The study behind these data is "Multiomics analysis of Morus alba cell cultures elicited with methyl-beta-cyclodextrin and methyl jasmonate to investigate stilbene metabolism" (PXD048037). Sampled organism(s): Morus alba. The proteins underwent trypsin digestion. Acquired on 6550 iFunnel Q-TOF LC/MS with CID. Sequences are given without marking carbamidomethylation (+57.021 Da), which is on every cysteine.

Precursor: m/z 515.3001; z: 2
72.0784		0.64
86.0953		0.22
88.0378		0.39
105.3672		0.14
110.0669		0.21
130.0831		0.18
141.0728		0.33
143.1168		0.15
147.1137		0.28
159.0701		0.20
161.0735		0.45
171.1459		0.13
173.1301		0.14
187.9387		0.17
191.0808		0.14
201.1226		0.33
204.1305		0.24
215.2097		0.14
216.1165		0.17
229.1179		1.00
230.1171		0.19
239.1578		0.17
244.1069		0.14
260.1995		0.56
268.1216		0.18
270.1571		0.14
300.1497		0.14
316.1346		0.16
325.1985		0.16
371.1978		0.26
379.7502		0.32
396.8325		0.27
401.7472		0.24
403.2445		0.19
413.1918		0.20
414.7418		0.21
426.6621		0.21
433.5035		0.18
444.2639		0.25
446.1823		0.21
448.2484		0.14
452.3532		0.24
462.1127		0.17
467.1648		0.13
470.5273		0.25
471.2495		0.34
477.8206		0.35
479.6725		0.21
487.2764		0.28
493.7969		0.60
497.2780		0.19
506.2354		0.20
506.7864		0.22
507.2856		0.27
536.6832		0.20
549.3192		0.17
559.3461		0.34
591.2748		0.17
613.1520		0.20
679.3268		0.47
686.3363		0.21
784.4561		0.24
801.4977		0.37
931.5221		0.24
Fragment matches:
| m/z | ion |
|---|---|
| 147.1137 | y1 |
| 260.1995 | y2 |
| 559.3461 | y5 |
| 801.4977 | y7 |
| 229.1179 | b2 |
| 300.1497 | b3 |
| 471.2495 | b4 |
| 784.4561 | y7-NH3 |
| 201.1226 | a2 |
| 506.7864 | precursor-NH3 2+ |
| 72.0784 | imm. V |
| 86.0953 | imm. L/I |
| 507.2856 | precursor-NH3 2+ isotope |
Best candidate: VEAK(+43.01)LGELK [fairly confident]
Chemical formula: C45H80N12O15
Theoretical neutral mass: 1028.5866 Da
Bonds covered: 5 of 8
Precursor neutral mass: 1028.586 Da
Stretches of unproven order: V1-E2, L5-E7